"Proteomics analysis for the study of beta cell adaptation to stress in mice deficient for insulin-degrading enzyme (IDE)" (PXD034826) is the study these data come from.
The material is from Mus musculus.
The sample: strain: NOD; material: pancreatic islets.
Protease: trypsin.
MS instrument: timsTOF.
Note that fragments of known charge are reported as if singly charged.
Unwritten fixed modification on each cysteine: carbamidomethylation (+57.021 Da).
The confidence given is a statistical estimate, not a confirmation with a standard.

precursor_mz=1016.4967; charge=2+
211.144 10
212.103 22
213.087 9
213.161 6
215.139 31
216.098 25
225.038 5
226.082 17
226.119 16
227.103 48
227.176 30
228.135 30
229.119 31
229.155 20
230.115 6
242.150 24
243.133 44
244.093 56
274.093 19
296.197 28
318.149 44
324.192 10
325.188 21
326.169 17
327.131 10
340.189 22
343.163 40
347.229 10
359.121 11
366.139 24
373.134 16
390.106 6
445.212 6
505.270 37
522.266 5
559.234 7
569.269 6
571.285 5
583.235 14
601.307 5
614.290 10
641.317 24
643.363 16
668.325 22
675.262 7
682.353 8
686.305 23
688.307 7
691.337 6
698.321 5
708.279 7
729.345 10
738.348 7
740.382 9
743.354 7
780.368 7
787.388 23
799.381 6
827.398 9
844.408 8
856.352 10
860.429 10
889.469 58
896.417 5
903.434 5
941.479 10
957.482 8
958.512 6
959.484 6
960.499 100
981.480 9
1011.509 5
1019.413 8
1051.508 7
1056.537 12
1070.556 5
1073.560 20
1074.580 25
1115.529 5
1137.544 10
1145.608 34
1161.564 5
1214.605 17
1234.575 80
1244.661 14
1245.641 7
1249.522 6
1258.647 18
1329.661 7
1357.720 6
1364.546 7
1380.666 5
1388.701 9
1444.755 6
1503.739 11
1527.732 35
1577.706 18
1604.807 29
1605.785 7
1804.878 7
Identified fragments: y4 (505.270) | y7 (860.429) | y8 (959.484) | y10 (1244.661) | y11 (1357.720) | y12 (1444.755) | b2 (244.093) | b3 (373.134) | b6 (675.262) | b12 (1380.666) | b13 (1527.732) | y8-H2O (941.479) | b2-H2O (226.082) | a2 (216.098)
Putative IDs: {"NEESQSIVWVHAFPELF": "99%"}
PTMs: none; Calculated mass: 2030.9738 Da; Mass error: +2.5 ppm; Intensity explained: 15%; Observed mass: 2030.979 Da; Peptide ends: one end was not made by the enzyme; Residues the ladder does not order: N1-E2, S4-Q5, V8-W9, H11-A12, P14-F17